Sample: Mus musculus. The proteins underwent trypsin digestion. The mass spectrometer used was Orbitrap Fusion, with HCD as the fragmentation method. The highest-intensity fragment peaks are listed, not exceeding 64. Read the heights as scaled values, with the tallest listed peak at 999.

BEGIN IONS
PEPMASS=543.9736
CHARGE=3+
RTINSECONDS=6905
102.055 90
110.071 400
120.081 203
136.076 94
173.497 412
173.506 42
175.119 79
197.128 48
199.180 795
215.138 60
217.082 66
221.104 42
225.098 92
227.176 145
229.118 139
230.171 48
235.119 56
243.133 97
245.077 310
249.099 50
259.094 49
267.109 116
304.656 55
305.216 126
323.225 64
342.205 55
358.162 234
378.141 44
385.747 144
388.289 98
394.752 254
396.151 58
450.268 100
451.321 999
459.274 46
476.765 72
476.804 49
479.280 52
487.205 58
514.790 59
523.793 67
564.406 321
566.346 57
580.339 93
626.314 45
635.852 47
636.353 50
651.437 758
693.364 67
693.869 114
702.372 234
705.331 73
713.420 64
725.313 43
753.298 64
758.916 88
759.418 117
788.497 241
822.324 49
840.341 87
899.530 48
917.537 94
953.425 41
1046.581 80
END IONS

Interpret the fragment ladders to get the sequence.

A neutral mass of 1628.899 Da follows from the precursor at m/z 543.9736 with charge 3+.

y series read C-terminus first; origin at water plus a proton (19.018):
y1 451.321: +432.303 = K(+304.21)
y2 564.406: +113.085 = L/I
y3 651.437: +87.031 = S
y4 788.497: +137.060 = H
y5 917.537: +129.040 = E
y6 1046.581: +129.044 = E
Remaining mass between the last y ion and MH+: 583.33 = an open gap

The b series goes from the N-terminus, and its starting value is a proton (1.007):
b2 227.176: +226.169 = possibly L/I + L/I
b3 342.205: +115.029 = D

Given the precursor mass, the b ion at 342.205 and the y ion at 1046.581 break bonds that are 242.13 apart: a gap that could be E + L/I

These singly charged ions give only part of the sequence: (226.169 Da)D(242.13 Da)EEHSLK[TMTpro]. I and L are not distinguished.

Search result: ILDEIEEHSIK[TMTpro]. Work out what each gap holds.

- IL: calculated 226.168, observed 226.169
- EI: calculated 242.127, observed 242.13
Its calculated mass is 1628.895 Da, and the precursor gives 1628.899.

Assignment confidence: very high, 99%
Peak identities: 451.321 (y1) | 564.406 (y2) | 651.437 (y3) | 788.497 (y4) | 394.752 (y4++) | 917.537 (y5) | 459.274 (y5++) | 1046.581 (y6) | 523.793 (y6++) | 580.339 (y7++) | 702.372 (y9++) | 758.916 (y10++) | 227.176 (b2) | 342.205 (b3) | 385.747 (y4-H2O++) | 899.530 (y5-H2O) | 450.268 (y5-H2O++) | 514.790 (y6-H2O++) | 635.852 (y8-H2O++) | 693.364 (y9-H2O++) | 199.180 (a2) | 215.138 (int(EI-CO)) | 217.082 (int(DE-CO)) | 225.098 (int(HS)) | 229.118 (int(LD)) | 243.133 (int(EI)) | 245.077 (int(DE)) | 249.099 (int(EH-H2O)) | 259.094 (int(EE)) | 267.109 (int(EH)) | 358.162 (int(LDE)) | 378.141 (int(EEH-H2O)) | 396.151 (int(EEH)) | 487.205 (int(DEIE)) | 102.055 (Imm-E) | 110.071 (Imm-H) | 305.216 (tag ion) | 636.353 (y8-H2O++ M+1) | 759.418 (y10++ M+1)